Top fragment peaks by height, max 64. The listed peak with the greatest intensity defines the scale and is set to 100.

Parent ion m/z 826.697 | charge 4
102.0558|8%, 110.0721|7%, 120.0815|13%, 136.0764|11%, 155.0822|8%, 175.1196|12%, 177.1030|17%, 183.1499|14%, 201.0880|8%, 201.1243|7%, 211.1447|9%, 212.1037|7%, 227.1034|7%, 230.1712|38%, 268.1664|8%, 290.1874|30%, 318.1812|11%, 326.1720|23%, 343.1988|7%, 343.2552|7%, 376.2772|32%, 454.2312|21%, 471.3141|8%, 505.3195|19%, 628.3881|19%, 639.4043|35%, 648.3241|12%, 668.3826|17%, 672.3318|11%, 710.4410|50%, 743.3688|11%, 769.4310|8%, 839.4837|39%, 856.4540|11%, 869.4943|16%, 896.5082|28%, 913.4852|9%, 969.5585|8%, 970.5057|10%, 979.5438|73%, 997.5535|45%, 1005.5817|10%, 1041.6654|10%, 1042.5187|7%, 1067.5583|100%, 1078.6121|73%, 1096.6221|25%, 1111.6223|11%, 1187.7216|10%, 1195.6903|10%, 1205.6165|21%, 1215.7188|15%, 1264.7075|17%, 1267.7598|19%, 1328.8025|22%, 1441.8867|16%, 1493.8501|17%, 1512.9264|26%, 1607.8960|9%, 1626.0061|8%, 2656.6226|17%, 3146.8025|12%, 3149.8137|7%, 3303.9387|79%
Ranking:
1. (+229.16)-LAGPAAEGTVVSLAGLPLDQM(+15.99)PGGSTYEK(+229.16) (confidence 0.99)
Molecular formula: C140[13C]8H241N33[15N]2O47S | Theoretical neutral mass: 3302.7474 Da | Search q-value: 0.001 | Protein match: ABC-type transporter, periplasmic component: HAAT family (H16_A3630, Q0K5N4) | Protein's organism: Cupriavidus necator | Order not fixed by the main ion series: A2-G3, P4-A5, S12-M21, G24-S25
Fragment annotation:
1067.5583 → y8
1078.6121 → b10-H2O
979.5438 → b9-H2O
710.4410 → b6
997.5535 → b9
839.4837 → b7
230.1712 → tag ion
639.4043 → b5
376.2772 → y1
896.5082 → b8
1096.6221 → b10
326.1720 → int PLD
454.2312 → int PLDQ
505.3195 → y2
668.3826 → y3
1264.7075 → b12-H2O
183.1499 → int LP-CO
136.0764 → immonium Y
970.5057 → y7
1195.6903 → b11
913.4852 → y6
211.1447 → int LP
769.4310 → y4
102.0558 → immonium E
268.1664 → int GLP
471.3141 → b3
201.0880 → int AE
155.0822 → int GP
969.5585 → a9
201.1243 → int TV
212.1037 → int PGG
343.2552 → b1

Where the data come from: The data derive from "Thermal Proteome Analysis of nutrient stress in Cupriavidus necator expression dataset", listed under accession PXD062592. The sample originates from Cupriavidus necator H16. Recorded for this sample: strain: H16; material: cells. Protein cleavage by trypsin. Run on Q Exactive. Peaks come from MaxQuant's processed lists, in which most multiply charged fragments are given as 1+.